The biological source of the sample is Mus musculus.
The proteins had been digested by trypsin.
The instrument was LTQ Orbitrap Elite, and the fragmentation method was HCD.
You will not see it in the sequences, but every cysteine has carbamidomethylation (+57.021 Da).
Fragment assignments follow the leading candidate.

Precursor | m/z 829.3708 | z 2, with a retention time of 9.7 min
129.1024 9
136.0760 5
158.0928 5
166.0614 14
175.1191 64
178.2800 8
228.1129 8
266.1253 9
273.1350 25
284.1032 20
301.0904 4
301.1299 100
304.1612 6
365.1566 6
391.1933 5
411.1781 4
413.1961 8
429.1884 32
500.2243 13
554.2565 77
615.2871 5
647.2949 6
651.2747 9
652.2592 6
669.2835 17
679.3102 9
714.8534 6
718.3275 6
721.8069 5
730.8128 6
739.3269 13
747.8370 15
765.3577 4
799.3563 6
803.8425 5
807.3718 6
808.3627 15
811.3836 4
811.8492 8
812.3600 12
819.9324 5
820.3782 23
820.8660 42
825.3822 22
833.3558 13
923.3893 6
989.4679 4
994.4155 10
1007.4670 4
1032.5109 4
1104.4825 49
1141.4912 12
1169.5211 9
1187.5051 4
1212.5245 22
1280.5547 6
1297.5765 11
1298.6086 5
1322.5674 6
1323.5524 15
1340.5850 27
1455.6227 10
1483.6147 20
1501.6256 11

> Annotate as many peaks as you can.
y1 at 175.12, y2 at 304.16, y3 at 391.19, y4 at 554.26, y5 at 669.28, y6 at 825.38, y6 2+ at 413.20, y10 2+ at 615.29, y11 2+ at 679.31, y12 2+ at 747.84, b2 at 301.13, b3 at 429.19, b4 at 500.22, b5 at 647.29, b6 at 718.33, b7 at 833.36, b8 at 989.47, b9 at 1104.48, b12 at 1483.61, y1-NH3 at 158.09, y5-H2O at 651.27, y5-NH3 at 652.26, y6-H2O at 807.37, y6-NH3 at 808.36, y7-NH3 at 923.39, y8-NH3 at 994.42, y9-NH3 at 1141.49, y10-NH3 at 1212.52, y11-NH3 at 1340.59, y12-NH3 2+ at 739.33, b3-H2O at 411.18, a2 at 273.14, a12 at 1455.62, p-NH3 2+ at 820.87, internal HQ at 266.13, Imm-Y at 136.08

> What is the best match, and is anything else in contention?
- YHQAFADRDYSER (very high, 99%)

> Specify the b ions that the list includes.
b2, b3, b4, b5, b6, b7, b8, b9 and b12.